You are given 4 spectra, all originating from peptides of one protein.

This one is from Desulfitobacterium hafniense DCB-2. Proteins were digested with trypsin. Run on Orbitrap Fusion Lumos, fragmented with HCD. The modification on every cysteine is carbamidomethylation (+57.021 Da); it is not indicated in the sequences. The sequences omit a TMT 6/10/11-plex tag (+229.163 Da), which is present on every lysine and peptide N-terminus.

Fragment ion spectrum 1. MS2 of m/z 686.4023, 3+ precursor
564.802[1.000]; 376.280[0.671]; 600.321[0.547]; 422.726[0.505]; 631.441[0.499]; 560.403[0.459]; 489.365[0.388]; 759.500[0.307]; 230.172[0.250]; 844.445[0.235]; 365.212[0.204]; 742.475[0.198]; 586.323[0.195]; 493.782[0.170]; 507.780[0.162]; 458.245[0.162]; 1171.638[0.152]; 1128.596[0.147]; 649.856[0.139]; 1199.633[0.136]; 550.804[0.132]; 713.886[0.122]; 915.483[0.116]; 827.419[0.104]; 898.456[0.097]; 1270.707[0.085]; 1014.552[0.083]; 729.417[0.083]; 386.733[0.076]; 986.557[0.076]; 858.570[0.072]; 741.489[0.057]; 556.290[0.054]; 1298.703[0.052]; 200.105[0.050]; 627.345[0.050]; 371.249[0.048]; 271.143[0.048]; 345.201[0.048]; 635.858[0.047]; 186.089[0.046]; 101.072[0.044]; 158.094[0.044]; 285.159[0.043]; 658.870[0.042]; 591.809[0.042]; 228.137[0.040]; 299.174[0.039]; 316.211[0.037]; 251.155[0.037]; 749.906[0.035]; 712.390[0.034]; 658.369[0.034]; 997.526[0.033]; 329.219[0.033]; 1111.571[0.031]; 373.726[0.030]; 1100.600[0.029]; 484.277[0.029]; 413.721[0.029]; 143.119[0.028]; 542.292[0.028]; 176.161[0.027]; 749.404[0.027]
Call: DRIDDAVNAVQAAIK
Probability correct: 99%
Assigned peaks:
- 101.072: immonium Q
- 158.094: int. NA-CO
- 186.089: int. NA
- 200.105: int. QA
- 228.137: int. VQ
- 230.172: cleaved tag
- 251.155: b2^2
- 271.143: int. QAA
- 285.159: int. AVN
- 299.174: int. AVQ
- 345.201: b1
- 365.212: b4^2
- 376.280: y1
- 413.721: b5-H2O^2
- 422.726: b5^2
- 458.245: b6^2
- 484.277: b2-NH3
- 489.365: y2
- 507.780: b7^2
- 556.290: b8-NH3^2
- 560.403: y3
- 564.802: b8^2
- 591.809: b9-NH3^2
- 600.321: b9^2
- 631.441: y4
- 649.856: b10^2
- 712.390: b4-NH3
- 713.886: b11^2
- 729.417: b4
- 742.475: y5-NH3
- 749.404: b12^2
- 749.906: b12^2+i
- 759.500: y5
- 827.419: b5-NH3
- 844.445: b5
- 858.570: y6
- 898.456: b6-NH3
- 915.483: b6
- 986.557: a7
- 997.526: b7-NH3
- 1014.552: b7
- 1100.600: a8
- 1111.571: b8-NH3
- 1128.596: b8
- 1171.638: a9
- 1199.633: b9
- 1270.707: a10
- 1298.703: b10

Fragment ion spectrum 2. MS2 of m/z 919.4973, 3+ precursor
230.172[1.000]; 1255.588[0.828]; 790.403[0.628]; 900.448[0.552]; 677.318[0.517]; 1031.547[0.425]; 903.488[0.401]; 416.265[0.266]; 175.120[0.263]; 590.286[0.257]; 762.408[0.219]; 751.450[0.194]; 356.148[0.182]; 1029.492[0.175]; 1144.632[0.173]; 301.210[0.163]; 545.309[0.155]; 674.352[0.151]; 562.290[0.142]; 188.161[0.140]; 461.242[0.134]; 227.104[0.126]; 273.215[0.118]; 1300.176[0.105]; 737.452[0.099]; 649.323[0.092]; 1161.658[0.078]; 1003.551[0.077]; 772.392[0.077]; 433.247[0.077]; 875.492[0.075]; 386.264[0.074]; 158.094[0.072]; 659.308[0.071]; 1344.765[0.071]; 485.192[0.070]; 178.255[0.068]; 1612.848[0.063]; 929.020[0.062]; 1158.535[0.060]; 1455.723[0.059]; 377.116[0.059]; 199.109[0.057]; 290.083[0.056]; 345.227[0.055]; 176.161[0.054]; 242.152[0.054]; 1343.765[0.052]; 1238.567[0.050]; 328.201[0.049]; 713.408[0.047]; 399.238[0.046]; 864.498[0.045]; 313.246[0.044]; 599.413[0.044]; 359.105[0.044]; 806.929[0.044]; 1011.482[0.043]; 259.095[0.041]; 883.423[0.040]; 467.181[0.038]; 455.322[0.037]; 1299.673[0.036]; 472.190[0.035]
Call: ACESLIQIKPEEPEEEAGLR
Probability correct: 99%
Assigned peaks:
- 158.094: y1-NH3
- 175.120: y1
- 199.109: int. PE-CO
- 227.104: int. PE
- 230.172: cleaved tag
- 242.152: int. IQ
- 259.095: int. EE
- 273.215: a1
- 290.083: int. CE
- 301.210: b1
- 328.201: y3-NH3
- 345.227: y3
- 356.148: int. PEE
- 359.105: int. CES-H2O
- 377.116: int. CES
- 399.238: y4-NH3
- 416.265: y4
- 433.247: a2
- 455.322: int. KP
- 461.242: b2
- 485.192: int. EEPE
- 545.309: y5
- 562.290: a3
- 590.286: b3
- 599.413: int. QIK
- 649.323: a4
- 659.308: b4-H2O
- 674.352: y6
- 677.318: b4
- 713.408: int. KPEE
- 751.450: b9^2
- 762.408: a5
- 772.392: b5-H2O
- 790.403: b5
- 806.929: y12^2
- 864.498: b11^2
- 875.492: a6
- 883.423: y8-NH3
- 900.448: y8
- 903.488: b6
- 929.020: b12^2
- 1003.551: a7
- 1011.482: y9-H2O
- 1029.492: y9
- 1031.547: b7
- 1144.632: b8
- 1158.535: y10
- 1238.567: y11-NH3
- 1255.588: y11
- 1612.848: y12

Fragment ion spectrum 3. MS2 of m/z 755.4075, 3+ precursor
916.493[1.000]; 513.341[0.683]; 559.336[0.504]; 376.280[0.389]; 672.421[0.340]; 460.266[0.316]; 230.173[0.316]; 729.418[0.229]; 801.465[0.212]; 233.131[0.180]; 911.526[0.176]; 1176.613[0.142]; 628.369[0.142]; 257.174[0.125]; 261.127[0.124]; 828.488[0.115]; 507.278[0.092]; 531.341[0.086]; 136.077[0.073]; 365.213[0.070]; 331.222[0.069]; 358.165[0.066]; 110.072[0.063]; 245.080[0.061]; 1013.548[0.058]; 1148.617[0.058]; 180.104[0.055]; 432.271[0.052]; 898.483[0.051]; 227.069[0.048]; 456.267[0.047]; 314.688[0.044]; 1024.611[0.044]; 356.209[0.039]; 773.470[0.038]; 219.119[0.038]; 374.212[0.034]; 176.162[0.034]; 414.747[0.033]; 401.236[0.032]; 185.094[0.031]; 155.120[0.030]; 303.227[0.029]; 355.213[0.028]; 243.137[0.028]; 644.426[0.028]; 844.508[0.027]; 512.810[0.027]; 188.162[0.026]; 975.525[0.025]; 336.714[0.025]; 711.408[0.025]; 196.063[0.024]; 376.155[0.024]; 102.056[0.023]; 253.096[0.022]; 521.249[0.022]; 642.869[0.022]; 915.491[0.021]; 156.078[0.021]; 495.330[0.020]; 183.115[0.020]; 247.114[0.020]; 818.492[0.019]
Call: TEVLEDPYIM[+15.9949]VTDHK
Probability correct: 99%
Assigned peaks:
- 102.056: immonium E
- 110.072: immonium H
- 136.077: immonium Y
- 219.119: int. M[+15.9949]V-CO
- 227.069: int. ED-H2O
- 230.173: cleaved tag
- 233.131: int. PY-CO
- 243.137: int. LE
- 245.080: int. ED
- 247.114: int. M[+15.9949]V
- 253.096: int. DH
- 257.174: y2^2
- 261.127: int. PY
- 303.227: a1
- 314.688: y3^2
- 331.222: b1
- 356.209: y4-H2O^2
- 358.165: int. LED
- 365.213: y4^2
- 374.212: int. PYI
- 376.155: int. DPY
- 376.280: y1
- 414.747: y5^2
- 432.271: a2
- 460.266: b2
- 495.330: y2-H2O
- 513.341: y2
- 521.249: int. PYIM[+15.9949]
- 531.341: a3
- 559.336: b3
- 628.369: y3
- 644.426: a4
- 672.421: b4
- 711.408: y4-H2O
- 729.418: y4
- 773.470: a5
- 801.465: b5
- 828.488: y5
- 898.483: b6-H2O
- 911.526: y6-CH4SO
- 916.493: b6
- 975.525: y6
- 1013.548: b7
- 1024.611: y7-CH4SO
- 1148.617: a8
- 1176.613: b8

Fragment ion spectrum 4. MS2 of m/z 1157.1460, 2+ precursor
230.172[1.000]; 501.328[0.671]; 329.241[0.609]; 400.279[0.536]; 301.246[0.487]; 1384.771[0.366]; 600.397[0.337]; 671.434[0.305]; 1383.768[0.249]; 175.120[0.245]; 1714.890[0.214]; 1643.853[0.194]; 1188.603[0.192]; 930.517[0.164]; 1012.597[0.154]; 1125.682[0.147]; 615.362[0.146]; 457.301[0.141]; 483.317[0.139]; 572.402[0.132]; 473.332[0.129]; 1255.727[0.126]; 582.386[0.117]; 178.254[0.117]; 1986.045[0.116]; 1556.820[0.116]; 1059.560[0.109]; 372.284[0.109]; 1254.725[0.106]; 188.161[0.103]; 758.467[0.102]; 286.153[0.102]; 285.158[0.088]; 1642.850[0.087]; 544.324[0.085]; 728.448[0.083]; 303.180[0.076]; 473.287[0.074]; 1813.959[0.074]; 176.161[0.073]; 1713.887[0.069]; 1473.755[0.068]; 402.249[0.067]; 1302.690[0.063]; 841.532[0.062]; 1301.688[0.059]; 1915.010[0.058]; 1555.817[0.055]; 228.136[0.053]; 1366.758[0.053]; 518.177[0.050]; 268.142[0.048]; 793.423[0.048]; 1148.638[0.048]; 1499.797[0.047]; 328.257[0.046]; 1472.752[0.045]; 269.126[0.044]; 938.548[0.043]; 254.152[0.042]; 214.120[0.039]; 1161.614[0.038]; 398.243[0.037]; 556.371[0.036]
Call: VATVASGDEEIGNLIAAAVQR
Probability correct: 99%
Assigned peaks:
- 175.120: y1
- 214.120: int. AAA
- 228.136: int. NL
- 230.172: cleaved tag
- 285.158: int. IGN
- 286.153: y2-NH3
- 301.246: a1
- 303.180: y2
- 329.241: b1
- 372.284: a2
- 398.243: int. IGNL
- 400.279: b2
- 402.249: y3
- 473.287: y4
- 473.332: a3
- 483.317: b3-H2O
- 501.328: b3
- 544.324: y5
- 572.402: a4
- 582.386: b4-H2O
- 600.397: b4
- 615.362: y6
- 671.434: b5
- 728.448: y7
- 758.467: b6
- 841.532: y8
- 930.517: b8
- 938.548: y9-NH3
- 1012.597: y10
- 1059.560: b9
- 1125.682: y11
- 1148.638: parent-NH3^2
- 1188.603: b10
- 1254.725: y12
- 1255.727: y12+i
- 1301.688: b11
- 1302.690: b11+i
- 1383.768: y13
- 1384.771: y13+i
- 1472.752: b13
- 1473.755: b13+i
- 1555.817: y15
- 1642.850: y16
- 1713.887: y17

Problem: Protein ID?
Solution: 60 kDa chaperonin (Dhaf_0740, B8FW18).

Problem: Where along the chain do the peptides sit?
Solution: VATVASGDEEIGNLIAAAVQR (146-166), TEVLEDPYIMVTDHK (210-224), DRIDDAVNAVQAAIK (392-406), ACESLIQIKPEEPEEEAGLR (420-439).

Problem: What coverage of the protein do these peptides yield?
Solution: 71 of the 523 residues, or 14%.